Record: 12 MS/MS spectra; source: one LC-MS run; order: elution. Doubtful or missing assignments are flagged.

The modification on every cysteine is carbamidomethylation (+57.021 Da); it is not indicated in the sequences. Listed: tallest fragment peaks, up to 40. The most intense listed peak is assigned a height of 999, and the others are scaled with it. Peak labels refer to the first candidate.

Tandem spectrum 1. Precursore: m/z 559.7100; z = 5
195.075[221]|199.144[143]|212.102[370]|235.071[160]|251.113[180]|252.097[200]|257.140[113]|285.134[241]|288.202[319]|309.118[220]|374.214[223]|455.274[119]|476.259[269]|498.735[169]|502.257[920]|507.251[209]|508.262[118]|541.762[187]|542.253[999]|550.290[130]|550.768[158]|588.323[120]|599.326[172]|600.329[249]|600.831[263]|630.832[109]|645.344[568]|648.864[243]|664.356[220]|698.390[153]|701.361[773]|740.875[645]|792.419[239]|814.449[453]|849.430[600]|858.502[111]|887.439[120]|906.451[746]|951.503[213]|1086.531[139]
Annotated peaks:
* 374.214 = y3
* 455.274 = y4-H2O
* 476.259 = y9 2+
* 599.326 = y11 2+
* 600.329 = b12 2+
* 600.831 = b12 2+ 13C
* 648.864 = y12 2+
* 664.356 = b13 2+
* 698.390 = y13 2+
* 701.361 = y7
* 814.449 = y8
* 951.503 = y9
Best candidate: AIKPSSPGHPLNQAVVVFHLGGNVAQR at M+1 [90%]
Calculated mass: 2792.5198 Da
Explained intensity: 28%
Cleavages seen: 9 of 26
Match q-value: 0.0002
Taxon: Nitrospira moscoviensis
Order taken from the database: A1-N12, V17-F18, G21-V24, A25-R27

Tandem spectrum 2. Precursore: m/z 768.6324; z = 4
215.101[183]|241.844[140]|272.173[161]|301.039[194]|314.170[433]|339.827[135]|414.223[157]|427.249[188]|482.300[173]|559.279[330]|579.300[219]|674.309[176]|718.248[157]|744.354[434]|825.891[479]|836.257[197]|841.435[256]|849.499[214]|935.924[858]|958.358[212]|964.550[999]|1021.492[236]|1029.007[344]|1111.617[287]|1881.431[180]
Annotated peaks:
* 272.173 = y2
* 427.249 = b9-H2O 2+
* 482.300 = internal PGTLI
* 559.279 = y5
* 579.300 = y10 2+
* 674.309 = y6
* 744.354 = y14 2+
* 825.891 = y15 2+
* 935.924 = y17 2+
Best candidate: SSKPGTLISASGIGYYGASDDRVLDESAPR at M+2 [60%]; else other [40%]

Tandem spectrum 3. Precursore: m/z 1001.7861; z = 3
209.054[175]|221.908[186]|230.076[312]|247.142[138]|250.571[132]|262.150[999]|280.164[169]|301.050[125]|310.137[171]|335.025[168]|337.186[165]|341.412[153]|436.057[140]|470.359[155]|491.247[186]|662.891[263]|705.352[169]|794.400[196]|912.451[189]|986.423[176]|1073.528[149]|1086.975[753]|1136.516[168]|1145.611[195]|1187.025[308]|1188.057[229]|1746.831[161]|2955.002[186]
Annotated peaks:
* 230.076 = b2
* 247.142 = internal FV
* 262.150 = y2
* 705.352 = y6
* 1086.975 = y19 2+
* 1136.516 = y20 2+
* 1187.025 = y21 2+
Best candidate: DNFGPVTVPEGSYFVMGDNRDQSLDSR at M+1 [60%]; else other [40%]

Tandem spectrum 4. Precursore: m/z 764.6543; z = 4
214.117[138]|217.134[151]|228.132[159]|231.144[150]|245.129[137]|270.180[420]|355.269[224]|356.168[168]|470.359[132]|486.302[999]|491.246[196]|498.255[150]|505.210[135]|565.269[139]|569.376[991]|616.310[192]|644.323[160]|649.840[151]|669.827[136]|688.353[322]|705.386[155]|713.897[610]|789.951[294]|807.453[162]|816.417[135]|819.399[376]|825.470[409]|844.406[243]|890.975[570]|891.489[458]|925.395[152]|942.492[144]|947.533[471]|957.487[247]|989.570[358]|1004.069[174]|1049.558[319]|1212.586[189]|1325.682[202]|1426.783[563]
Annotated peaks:
* 214.117 = b3
* 356.168 = internal AFH
* 705.386 = y12-NH3 2+
* 713.897 = y12 2+
* 844.406 = b8
* 942.492 = y17-H2O 2+
* 957.487 = b9
* 1049.558 = y19 2+
* 1426.783 = y12
Best candidate: AAAQFAFHIPVSAMSVPALLELRDDKEK at M+1 [60%]; else other [40%]

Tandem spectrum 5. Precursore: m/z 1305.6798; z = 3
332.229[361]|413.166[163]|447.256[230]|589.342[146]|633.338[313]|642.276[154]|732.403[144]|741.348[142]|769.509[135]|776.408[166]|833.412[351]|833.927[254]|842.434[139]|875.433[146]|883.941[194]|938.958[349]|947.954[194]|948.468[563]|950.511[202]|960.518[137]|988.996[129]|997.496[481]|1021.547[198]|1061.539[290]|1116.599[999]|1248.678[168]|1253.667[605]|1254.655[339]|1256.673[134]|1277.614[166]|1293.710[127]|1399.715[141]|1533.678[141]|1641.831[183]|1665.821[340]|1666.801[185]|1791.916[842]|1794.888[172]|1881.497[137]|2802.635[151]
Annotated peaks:
* 332.229 = y3
* 413.166 = internal PEAD
* 447.256 = y4
* 589.342 = b5
* 633.338 = y5
* 642.276 = internal PEADTQ
* 732.403 = y6
* 833.412 = b15 2+
* 875.433 = b16-NH3 2+
* 883.941 = b16 2+
* 938.958 = b17-H2O 2+
* 947.954 = b17 2+
* 950.511 = y8
* 960.518 = y17 2+
* 988.996 = b18-NH3 2+
* 997.496 = b18 2+
* 1021.547 = y9
* 1061.539 = b19 2+
* 1116.599 = b10
* 1248.678 = y11
* 1253.667 = b11
* 1665.821 = b15
* 1791.916 = y16
Best candidate: VVFSRPLTTDHPEADTQVKPGEFINIAFAVWDGKK at M+2 [90%]
Calculated mass: 3912.0210 Da
Explained intensity: 69%
Cleavages seen: 15 of 34
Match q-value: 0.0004
Taxon: Nitrospira moscoviensis
Order taken from the database: V1-R5, P6-D10, P12-D15, P20-I24, N25-I26, F28-A29, G33-K35

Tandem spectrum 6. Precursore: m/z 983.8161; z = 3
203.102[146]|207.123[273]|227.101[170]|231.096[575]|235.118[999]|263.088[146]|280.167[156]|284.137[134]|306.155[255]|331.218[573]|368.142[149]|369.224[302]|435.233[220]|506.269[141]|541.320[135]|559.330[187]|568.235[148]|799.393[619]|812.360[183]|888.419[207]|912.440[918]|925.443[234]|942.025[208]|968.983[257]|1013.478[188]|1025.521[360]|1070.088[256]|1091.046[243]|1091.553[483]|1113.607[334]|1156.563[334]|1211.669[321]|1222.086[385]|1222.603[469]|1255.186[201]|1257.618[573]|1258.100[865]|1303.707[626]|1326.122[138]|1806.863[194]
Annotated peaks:
* 207.123 = internal PH-CO
* 227.101 = internal PE
* 235.118 = internal PH
* 263.088 = internal MM
* 280.167 = y4 2+
* 284.137 = internal PW
* 306.155 = internal PHA
* 331.218 = y2
* 435.233 = b4
* 506.269 = b5
* 541.320 = y4-H2O
* 559.330 = y4
* 568.235 = internal PHAMM
* 799.393 = y13 2+
* 912.440 = y15 2+
* 968.983 = y16 2+
* 1013.478 = y8-NH3
* 1025.521 = y17 2+
* 1091.046 = y18 2+
* 1091.553 = y18 2+ 13C
* 1156.563 = y19 2+
* 1222.086 = y20 2+
* 1222.603 = b11
* 1257.618 = y21 2+
* 1326.122 = y22 2+
* 1806.863 = y15-NH3
Best candidate: SLPHAMMMLIPEPWVANPQMDLDRR at M+1 [99%]
Calculated mass: 2947.4329 Da
Explained intensity: 65%
Cleavages seen: 12 of 24
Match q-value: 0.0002
Taxon: Nitrospira moscoviensis
Order taken from the database: S1-P3, P13-D21, L22-D23

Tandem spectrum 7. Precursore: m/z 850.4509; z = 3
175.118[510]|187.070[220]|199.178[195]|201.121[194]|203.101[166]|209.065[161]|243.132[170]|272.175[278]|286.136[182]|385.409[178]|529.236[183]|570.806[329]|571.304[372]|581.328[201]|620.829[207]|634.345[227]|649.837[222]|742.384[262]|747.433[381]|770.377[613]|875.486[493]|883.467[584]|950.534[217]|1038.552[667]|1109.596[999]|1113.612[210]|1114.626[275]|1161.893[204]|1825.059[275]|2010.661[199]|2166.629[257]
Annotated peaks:
* 175.118 = y1
* 201.121 = internal LS
* 529.236 = b4
* 570.806 = b9 2+
* 571.304 = b9 2+ 13C
* 634.345 = y6
* 742.384 = a6
* 747.433 = y7
* 770.377 = b6
* 875.486 = y8
* 883.467 = b7
* 1038.552 = y9
* 1109.596 = y10
Best candidate: QREDQILKEWIAYQLSSATLR at M+1 [99%]
Calculated mass: 2547.3445 Da
Explained intensity: 60%
Cleavages seen: 10 of 20
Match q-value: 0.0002
Taxon: Nitrospira moscoviensis
Order taken from the database: Q1-D4, Q5-I6, K8-E9, W10-I11, S16-L20

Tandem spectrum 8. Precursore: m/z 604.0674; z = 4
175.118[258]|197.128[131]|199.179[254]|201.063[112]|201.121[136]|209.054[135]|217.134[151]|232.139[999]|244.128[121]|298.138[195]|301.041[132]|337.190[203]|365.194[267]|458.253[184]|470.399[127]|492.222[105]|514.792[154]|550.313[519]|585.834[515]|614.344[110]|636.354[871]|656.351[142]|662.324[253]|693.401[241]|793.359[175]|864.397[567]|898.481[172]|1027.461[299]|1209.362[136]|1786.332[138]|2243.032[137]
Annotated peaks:
* 175.118 = y1
* 232.139 = y2
* 244.128 = internal TAA
* 298.138 = internal PEA
* 337.190 = y6 2+
* 365.194 = b3
* 458.253 = y8 2+
* 514.792 = y9 2+
* 550.313 = y10 2+
* 585.834 = y11 2+
* 636.354 = y12 2+
* 656.351 = y6-NH3
* 662.324 = b6
* 793.359 = b7
* 864.397 = b8
* 898.481 = y8-NH3
* 1027.461 = b9
Best candidate: LNHPEAMAYLTAAILEGIRDGR at M+2 [99%]
Calculated mass: 2410.2427 Da
Explained intensity: 74%
Cleavages seen: 13 of 21
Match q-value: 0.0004
Taxon: Nitrospira moscoviensis
Order taken from the database: L1-H3, P4-A6, L15-E16, G17-D20

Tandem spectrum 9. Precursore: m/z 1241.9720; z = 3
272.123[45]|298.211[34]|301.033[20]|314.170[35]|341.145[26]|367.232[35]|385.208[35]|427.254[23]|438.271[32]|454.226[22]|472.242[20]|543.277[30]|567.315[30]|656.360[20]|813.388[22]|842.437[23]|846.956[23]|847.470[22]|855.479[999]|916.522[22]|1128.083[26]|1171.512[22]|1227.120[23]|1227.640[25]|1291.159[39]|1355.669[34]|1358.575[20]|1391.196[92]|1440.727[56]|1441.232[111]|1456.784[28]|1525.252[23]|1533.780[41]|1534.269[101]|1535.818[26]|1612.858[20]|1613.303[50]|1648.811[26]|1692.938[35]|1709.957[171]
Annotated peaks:
* 272.123 = internal AEA
* 298.211 = b3
* 314.170 = internal LAE
* 385.208 = internal LAEA
* 427.254 = b4
* 567.315 = b6-H2O
* 656.360 = b7
* 842.437 = b8
* 846.956 = y14-NH3 2+
* 855.479 = y14 2+
* 1227.120 = y21 2+
* 1291.159 = y22 2+
* 1355.669 = y23 2+
* 1391.196 = y24 2+
* 1440.727 = y25 2+
* 1441.232 = y25 2+ 13C
* 1456.784 = y12
* 1525.252 = y26-NH3 2+
* 1533.780 = y26 2+
* 1534.269 = b28-H2O 2+
* 1692.938 = y14-NH3
* 1709.957 = y14
Best candidate: LLAEASAWVAEQQAAEQTDPRPYFAQNVVHLLR at M+2 [90%]
Calculated mass: 3720.9012 Da
Explained intensity: 81%
Cleavages seen: 10 of 32
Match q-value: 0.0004
Taxon: Nitrospira moscoviensis
Order taken from the database: L1-A3, A5-A7, Q13-D19, P20-R21, P22-R33

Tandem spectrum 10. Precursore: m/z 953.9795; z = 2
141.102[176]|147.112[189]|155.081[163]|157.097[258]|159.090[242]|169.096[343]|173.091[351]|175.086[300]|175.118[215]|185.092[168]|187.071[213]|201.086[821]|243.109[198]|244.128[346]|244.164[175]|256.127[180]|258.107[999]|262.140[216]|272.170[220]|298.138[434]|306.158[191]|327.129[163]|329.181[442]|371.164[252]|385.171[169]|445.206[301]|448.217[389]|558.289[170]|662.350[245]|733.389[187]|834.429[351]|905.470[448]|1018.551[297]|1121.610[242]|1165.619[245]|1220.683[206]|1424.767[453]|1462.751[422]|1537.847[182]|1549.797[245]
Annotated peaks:
* 141.102 = internal PA-CO
* 147.112 = y1
* 157.097 = internal GV
* 159.090 = imm W
* 169.096 = internal PA
* 173.091 = a2
* 185.092 = internal SP
* 187.071 = internal EG
* 201.086 = b2
* 244.128 = y2-H2O
* 256.127 = internal SPA
* 258.107 = b3
* 262.140 = y2
* 298.138 = internal PAE
* 385.171 = internal SPAE
* 445.206 = internal PAEF
* 448.217 = y3
* 558.289 = internal PAEFL
* 662.350 = y5
* 733.389 = y6
* 834.429 = y7
* 905.470 = y8
* 1018.551 = y9
* 1165.619 = y10
* 1462.751 = y13
* 1549.797 = y14
Best candidate: AEGVSPAEFLATATLWDK at M+1 [99%]
Calculated mass: 1904.9520 Da
Explained intensity: 71%
Cleavages seen: 13 of 17
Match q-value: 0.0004
Taxon: Nitrospira moscoviensis
Order taken from the database: A1-E2, P6-E8, T14-L15

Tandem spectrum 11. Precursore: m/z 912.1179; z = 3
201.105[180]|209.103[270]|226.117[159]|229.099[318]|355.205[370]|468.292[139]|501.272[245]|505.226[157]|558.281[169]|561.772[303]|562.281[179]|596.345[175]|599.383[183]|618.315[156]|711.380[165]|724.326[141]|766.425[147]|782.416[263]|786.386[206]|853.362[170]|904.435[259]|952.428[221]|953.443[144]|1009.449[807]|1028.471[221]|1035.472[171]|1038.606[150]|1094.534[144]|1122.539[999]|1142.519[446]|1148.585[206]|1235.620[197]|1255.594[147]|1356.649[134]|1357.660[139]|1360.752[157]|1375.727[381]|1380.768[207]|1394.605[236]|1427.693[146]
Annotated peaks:
* 209.103 = internal AH
* 355.205 = y3
* 468.292 = y4
* 505.226 = b10 2+
* 561.772 = b11 2+
* 596.345 = y5
* 618.315 = b12 2+
* 711.380 = y6
* 724.326 = b7
* 782.416 = y7
* 853.362 = b8
* 952.428 = b9
* 1009.449 = b10
* 1028.471 = y9
* 1094.534 = a11
* 1122.539 = b11
* 1142.519 = y10
* 1235.620 = b12
* 1255.594 = y11
* 1356.649 = y12
* 1357.660 = y12 13C
* 1427.693 = y13
Best candidate: IATDAHDEVGLLAATLNDMADQLHAK at M+1 [99%]
Calculated mass: 2732.3439 Da
Explained intensity: 62%
Cleavages seen: 16 of 25
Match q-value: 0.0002
Taxon: Nitrospira moscoviensis
Order taken from the database: I1-D7, D18-M19, H24-K26

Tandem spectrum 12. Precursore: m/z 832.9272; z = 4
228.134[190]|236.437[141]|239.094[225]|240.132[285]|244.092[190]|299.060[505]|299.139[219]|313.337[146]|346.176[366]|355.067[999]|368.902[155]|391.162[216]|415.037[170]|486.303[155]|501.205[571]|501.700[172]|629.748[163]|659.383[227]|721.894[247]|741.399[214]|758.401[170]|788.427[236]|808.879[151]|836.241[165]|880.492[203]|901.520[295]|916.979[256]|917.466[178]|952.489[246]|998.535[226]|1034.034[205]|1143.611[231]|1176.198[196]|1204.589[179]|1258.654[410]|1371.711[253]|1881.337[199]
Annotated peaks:
* 228.134 = internal GVA
* 240.132 = b3-H2O
* 346.176 = internal PFT
* 391.162 = internal FNE
* 659.383 = y6
* 721.894 = y13 2+
* 788.427 = y7
* 901.520 = y8
* 916.979 = y16 2+
* 952.489 = y17 2+
* 998.535 = b10
* 1034.034 = y18 2+
* 1258.654 = y11
Best candidate: GTVPFTPAVQVYYAFNEALDELLEEGVAKR at M+2 [90%]
Calculated mass: 3325.6871 Da
Explained intensity: 36%
Cleavages seen: 9 of 29
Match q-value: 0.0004
Taxon: Nitrospira moscoviensis
Order taken from the database: G1-Q10, V11-Y12, F15-E17, A18-L19, D20-L22, E25-R30

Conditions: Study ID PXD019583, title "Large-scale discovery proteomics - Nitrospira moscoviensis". The sample was taken from Nitrospira moscoviensis. Experimental condition: run type: fraction series; strain: M-1; genome: NZ_CP011801.1; material: cells; medium: NOB mineral salts medium with nitrite; setting: membrane bioreactor, steady state; extract: soluble protein fraction, high pH reversed-phase fractionated; fraction: high pH fraction 8. The proteins underwent trypsin digestion. The peptides were measured on Q Exactive.